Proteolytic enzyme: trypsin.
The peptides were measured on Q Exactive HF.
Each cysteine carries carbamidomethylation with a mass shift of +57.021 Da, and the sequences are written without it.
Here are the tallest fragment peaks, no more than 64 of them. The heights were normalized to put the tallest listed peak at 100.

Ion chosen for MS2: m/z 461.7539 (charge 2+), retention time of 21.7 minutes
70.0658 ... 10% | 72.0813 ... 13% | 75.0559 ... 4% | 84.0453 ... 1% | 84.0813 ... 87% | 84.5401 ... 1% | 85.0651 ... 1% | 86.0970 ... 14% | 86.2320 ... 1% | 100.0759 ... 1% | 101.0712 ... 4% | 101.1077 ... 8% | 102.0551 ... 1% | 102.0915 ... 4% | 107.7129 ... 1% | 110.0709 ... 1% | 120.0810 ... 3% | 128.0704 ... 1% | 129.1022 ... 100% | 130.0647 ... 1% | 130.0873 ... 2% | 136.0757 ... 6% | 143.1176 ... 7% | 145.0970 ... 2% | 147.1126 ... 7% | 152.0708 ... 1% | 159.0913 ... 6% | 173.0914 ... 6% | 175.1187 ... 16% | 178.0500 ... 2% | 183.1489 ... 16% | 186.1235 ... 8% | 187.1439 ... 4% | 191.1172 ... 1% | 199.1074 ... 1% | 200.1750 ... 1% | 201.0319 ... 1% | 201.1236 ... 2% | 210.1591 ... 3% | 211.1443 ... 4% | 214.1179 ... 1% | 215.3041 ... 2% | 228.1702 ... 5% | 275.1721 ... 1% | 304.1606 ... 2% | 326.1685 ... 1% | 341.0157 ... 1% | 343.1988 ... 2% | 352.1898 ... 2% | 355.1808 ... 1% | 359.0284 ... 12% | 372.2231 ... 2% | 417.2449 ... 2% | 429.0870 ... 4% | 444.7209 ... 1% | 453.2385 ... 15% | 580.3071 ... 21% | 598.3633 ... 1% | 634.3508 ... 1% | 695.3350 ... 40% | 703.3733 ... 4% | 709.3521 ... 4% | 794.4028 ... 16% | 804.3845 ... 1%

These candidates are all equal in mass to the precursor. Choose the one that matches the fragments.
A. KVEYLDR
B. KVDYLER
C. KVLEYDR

Answer: B
A count of matched b and y ions gives 4 for A, 8 for B and 4 for C.

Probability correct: 99%
Peaks accounted for: 72.08 (imm(V)), 84.05 (imm(E-H2O)), 84.08 (imm(K-NH3)), 86.10 (imm(L/I)), 101.11 (a1), 102.06 (imm(E)), 136.08 (imm(Y)), 175.12 (y1), 200.18 (a2), 210.16 (b2-H2O), 211.14 (b2-NH3), 228.17 (b2), 304.16 (y2), 326.17 (b3-NH3), 343.20 (b3), 417.24 (y3), 453.24 (prec-NH3++), 580.31 (y4), 695.34 (y5), 794.40 (y6)